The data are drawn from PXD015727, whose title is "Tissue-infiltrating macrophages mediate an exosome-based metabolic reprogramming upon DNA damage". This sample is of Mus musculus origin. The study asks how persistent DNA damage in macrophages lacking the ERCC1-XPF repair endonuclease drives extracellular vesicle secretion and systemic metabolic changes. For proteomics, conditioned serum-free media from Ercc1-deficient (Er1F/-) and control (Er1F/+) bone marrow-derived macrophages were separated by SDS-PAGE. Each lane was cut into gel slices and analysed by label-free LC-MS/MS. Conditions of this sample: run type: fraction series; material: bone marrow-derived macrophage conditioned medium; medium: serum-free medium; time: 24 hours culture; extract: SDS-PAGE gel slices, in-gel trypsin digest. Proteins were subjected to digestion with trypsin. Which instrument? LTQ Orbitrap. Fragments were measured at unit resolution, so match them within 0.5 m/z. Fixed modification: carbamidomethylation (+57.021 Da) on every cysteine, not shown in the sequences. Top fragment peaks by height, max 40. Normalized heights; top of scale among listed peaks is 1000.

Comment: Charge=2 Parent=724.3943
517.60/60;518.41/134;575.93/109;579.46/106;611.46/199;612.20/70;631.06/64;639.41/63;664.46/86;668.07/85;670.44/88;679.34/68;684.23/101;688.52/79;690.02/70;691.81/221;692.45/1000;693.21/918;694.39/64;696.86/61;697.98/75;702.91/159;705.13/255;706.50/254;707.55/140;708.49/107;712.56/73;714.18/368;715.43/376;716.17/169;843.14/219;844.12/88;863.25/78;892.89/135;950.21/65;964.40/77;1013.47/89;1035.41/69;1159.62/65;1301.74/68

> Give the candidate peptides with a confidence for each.
ILADATAKM(ox)VEAAK
Reliability: near certain, 99%

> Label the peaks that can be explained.
664.46 is y6, 964.40 is y9, 1035.41 is y10, 518.41 is y10++, 575.93 is y11++, 611.46 is y12++, 668.07 is y13++, 1159.62 is b11, 1301.74 is b13, 1013.47 is b10-NH3, 715.43 is parent-H2O++